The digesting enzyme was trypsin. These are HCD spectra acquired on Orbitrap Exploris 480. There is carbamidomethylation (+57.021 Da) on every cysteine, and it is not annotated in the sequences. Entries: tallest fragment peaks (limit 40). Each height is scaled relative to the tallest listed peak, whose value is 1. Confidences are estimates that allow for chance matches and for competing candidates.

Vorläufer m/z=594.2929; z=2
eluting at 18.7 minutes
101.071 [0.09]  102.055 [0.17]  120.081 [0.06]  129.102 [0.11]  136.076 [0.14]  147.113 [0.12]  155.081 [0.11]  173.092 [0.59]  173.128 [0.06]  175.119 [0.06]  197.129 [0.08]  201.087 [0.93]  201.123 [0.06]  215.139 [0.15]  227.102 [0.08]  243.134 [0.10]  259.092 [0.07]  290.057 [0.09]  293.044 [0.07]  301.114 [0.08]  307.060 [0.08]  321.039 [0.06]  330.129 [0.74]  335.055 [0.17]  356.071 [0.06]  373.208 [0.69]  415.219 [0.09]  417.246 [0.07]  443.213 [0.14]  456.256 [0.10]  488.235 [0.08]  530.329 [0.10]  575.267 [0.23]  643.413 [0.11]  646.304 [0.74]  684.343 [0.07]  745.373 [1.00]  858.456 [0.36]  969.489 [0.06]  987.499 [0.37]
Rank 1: AEEIVASDPEK
Estimated probability: 99%
PTMs: none | Molecular formula: C50H82N12O21 | Theoretical neutral mass: 1186.5717 Da | Matched intensity: 80% | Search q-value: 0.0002 | Neutral mass: 1186.571 Da
Peak annotations: immonium E at 102.055, y1-H2O at 129.102, y1 at 147.113, a2 at 173.092, b2 at 201.087, internal EI-CO at 215.139, internal PE at 227.102, internal EI at 243.134, internal EE at 259.092, b3 at 330.129, y3 at 373.208, a4 at 415.219, b4 at 443.213, y4 at 488.235, y5 at 575.267, y6 at 646.304, y7 at 745.373, y8 at 858.456, y9-H2O at 969.489, y9 at 987.499